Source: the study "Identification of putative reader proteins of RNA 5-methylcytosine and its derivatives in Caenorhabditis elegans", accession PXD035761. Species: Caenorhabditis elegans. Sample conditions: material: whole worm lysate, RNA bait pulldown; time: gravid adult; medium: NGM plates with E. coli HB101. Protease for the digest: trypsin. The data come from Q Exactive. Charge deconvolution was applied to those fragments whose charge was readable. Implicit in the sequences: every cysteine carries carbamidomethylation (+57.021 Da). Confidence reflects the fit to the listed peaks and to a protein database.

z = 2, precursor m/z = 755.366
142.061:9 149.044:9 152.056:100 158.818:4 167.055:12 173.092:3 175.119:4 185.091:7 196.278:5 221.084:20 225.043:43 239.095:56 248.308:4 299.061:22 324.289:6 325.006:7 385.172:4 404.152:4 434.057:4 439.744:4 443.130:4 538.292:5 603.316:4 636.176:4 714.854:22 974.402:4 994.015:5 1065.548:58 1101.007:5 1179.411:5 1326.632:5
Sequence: SPMEPTETVYSIR
Reliability: probable
Molecular formula: C65H104N16O23S; Calculated monoisotopic mass: 1508.7181 Da; Share of listed intensity explained: 16%; Backbone bonds with an ion: 4 of 12; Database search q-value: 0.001; Order not fixed by the main ion series: S1-P2, M3-E4, P5-V9, Y10-I12
Peaks accounted for: 175.119 (y1), 538.292 (y4), 1065.548 (y9), 185.091 (b2)